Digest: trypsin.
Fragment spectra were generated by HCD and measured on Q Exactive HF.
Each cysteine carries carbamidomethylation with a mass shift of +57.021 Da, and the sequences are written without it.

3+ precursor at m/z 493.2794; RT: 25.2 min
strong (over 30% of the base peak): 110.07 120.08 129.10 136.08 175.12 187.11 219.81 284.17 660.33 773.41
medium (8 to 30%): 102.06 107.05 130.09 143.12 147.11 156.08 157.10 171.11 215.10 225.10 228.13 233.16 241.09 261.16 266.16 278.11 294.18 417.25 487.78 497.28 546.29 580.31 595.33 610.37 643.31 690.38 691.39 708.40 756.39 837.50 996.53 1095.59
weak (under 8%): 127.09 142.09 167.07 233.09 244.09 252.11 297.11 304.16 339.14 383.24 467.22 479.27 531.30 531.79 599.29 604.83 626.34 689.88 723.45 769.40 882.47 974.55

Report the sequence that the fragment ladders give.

Since the precursor at m/z 493.2794 has charge 3+, its neutral mass is 1476.816 Da.

y series, reading in from the C-terminus, initial value water plus a proton (19.018):
y1 147.11: +128.09 = K
y2 284.17: +137.06 = H
y3 383.24: +99.07 = V
y4 497.28: +114.04 = N
y5 610.37: +113.09 = L/I
y6 723.45: +113.08 = L/I
y7 837.50: +114.05 = N
y8 974.55: +137.05 = H
Taking the last y ion from MH+ leaves 503.27 = a gap that this step does not resolve

b ions in order from the N-terminus, measured from a proton (1.007):
b? 157.10: +156.09 = a gap (could be R, or G + V, in either order)
b? 417.25: +260.15 = a gap (could be F + L/I, in either order)
b? 1095.59: +678.34 = a gap that this step does not resolve
Last b ion to MH+ minus water: 364.22 = a gap that this step does not resolve

From b 417.25, y 974.55 and the neutral mass: 87.03 = S

These singly charged ions give only part of the sequence: {156.09}{260.15}SHNLLNVHK. Each L may be isoleucine.

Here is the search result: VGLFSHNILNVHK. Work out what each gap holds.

156.09 = VG (calculated 156.090)
260.15 = LF (calculated 260.152)
Its calculated mass is 1476.820 Da, and the precursor gives 1476.816.

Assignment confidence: 99%
Peak annotations: y_1 (147.11) | y_2 (284.17) | y_3 (383.24) | y_4 (497.28) | y_5 (610.37) | y_6 (723.45) | y_7 (837.50) | y_8 (974.55) | y_8 2+ (487.78) | y_9 2+ (531.30) | y_10 2+ (604.83) | y_12 2+ (689.88) | b_2 (157.10) | b_4 (417.25) | b_10 (1095.59) | y_1-NH3 (130.09) | y_2-H2O (266.16) | y_8-NH3 2+ (479.27) | a_2 (129.10) | internal SHN (339.14) | imm H (110.07) | imm F (120.08) | y_9 2+ 13C (531.79) | y_12 2+ 13C (690.38)